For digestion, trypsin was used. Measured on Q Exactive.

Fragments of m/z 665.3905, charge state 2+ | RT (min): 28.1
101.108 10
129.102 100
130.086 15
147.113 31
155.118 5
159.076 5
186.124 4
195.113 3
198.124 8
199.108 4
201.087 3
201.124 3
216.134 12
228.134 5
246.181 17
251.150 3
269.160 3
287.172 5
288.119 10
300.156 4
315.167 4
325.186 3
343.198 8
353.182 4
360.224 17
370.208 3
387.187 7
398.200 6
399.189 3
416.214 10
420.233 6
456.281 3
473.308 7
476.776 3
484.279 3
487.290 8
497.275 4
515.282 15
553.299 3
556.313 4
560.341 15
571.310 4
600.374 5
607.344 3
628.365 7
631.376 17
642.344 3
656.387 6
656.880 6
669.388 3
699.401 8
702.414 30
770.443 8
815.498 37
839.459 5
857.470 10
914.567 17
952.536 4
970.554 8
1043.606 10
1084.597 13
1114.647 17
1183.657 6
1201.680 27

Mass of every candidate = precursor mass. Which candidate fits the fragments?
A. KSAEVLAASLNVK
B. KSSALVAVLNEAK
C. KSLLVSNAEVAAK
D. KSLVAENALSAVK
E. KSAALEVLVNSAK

Option A.

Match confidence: 99%
Peaks accounted for: 147.113 is y1, 246.181 is y2, 360.224 is y3, 473.308 is y4, 560.341 is y5, 631.376 is y6, 702.414 is y7, 815.498 is y8, 914.567 is y9, 1043.606 is y10, 1114.647 is y11, 1201.680 is y12, 216.134 is b2, 287.172 is b3, 416.214 is b4, 515.282 is b5, 628.365 is b6, 699.401 is b7, 770.443 is b8, 857.470 is b9, 970.554 is b10, 1084.597 is b11, 1183.657 is b12, 129.102 is y1-H2O, 130.086 is y1-NH3, 343.198 is y3-NH3, 456.281 is y4-NH3, 198.124 is b2-H2O, 199.108 is b2-NH3, 269.160 is b3-H2O, 398.200 is b4-H2O, 399.189 is b4-NH3, 497.275 is b5-H2O, 839.459 is b9-H2O, 420.233 is b9-H2O^2, 476.776 is b10-H2O^2, 101.108 is a1, 487.290 is a5, 600.374 is a6, 656.387 is p-H2O^2, 656.880 is p-NH3^2, 159.076 is int(SA), 201.087 is int(AE), 201.124 is int(SL), 228.134 is int(LN), 288.119 is int(SAE), 300.156 is int(AEV), 315.167 is int(SLN), 387.187 is int(SAEV)